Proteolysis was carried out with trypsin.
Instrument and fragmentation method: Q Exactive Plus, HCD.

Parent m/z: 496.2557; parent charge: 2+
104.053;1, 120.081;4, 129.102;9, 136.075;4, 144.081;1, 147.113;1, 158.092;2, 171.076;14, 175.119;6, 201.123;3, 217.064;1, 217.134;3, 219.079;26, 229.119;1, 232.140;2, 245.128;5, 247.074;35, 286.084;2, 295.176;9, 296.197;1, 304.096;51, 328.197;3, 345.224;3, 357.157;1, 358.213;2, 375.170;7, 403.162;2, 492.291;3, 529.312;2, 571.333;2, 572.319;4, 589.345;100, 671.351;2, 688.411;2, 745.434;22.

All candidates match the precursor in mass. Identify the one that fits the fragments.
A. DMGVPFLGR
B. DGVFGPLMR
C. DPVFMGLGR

A, namely DMGVPFLGR.

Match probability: 99%
Assignments: y(1) (175.119) | y(2) (232.140) | y(3) (345.224) | y(4) (492.291) | y(5) (589.345) | y(5)^2 (295.176) | y(6) (688.411) | y(7) (745.434) | b(2) (247.074) | b(3) (304.096) | b(4) (403.162) | y(1)-NH3 (158.092) | y(3)-NH3 (328.197) | y(5)-NH3 (572.319) | b(3)-H2O (286.084) | a(2) (219.079) | a(4) (375.170) | PF-CO internal (217.134) | PF internal (245.128) | PFL internal (358.213) | M immonium (104.053) | F immonium (120.081)